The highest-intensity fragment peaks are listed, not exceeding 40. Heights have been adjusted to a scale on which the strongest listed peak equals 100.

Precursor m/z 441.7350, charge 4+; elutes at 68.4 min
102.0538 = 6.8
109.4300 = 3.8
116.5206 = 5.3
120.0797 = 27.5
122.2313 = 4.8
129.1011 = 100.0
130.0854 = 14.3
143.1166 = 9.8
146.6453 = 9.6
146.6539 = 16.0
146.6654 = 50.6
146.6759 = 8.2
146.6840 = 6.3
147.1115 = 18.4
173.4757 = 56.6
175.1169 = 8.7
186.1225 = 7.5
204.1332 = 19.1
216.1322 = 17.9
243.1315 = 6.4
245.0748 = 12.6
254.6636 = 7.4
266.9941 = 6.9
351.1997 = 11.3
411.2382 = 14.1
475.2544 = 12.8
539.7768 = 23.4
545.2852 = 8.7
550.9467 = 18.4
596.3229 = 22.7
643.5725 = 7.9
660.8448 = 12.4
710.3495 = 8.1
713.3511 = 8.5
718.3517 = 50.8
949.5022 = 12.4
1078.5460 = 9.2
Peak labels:
- y1, 147.1115
- y2, 204.1332
- y3, 351.1997
- y8, 949.5022
- y8²⁺, 475.2544
- y9, 1078.5460
- y9²⁺, 539.7768
- y10²⁺, 596.3229
- y11²⁺, 660.8448
- y12²⁺, 718.3517
- y14³⁺, 550.9467
- y1-H2O, 129.1011
- y1-NH3, 130.0854
- y2-H2O, 186.1225
- immonium E, 102.0538
- immonium F, 120.0797
Likeliest peptide: ISKDELEELREAFGK
How sure: near certain, 99%
Elemental formula: C77H126N20O27; Calculated mass: 1762.9101 Da; Precursor error: +0.4 ppm; Matched intensity: 57%; Backbone bonds with an ion: 9 of 14; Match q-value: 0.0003; Neutral mass: 1762.911 Da; Stretches of unproven order: S2-K3, E8-A12

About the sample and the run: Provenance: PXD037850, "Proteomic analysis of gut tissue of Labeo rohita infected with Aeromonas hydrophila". The material is from Labeo rohita. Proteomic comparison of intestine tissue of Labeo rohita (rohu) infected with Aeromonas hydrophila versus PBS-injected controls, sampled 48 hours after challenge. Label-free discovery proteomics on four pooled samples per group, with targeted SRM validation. The sample: material: intestine tissue; treatment: vehicle (PBS injection); time: 48 hours post infection. Enzymatic digestion was performed using trypsin. Fragmentation was carried out by HCD, with Orbitrap Fusion as the instrument.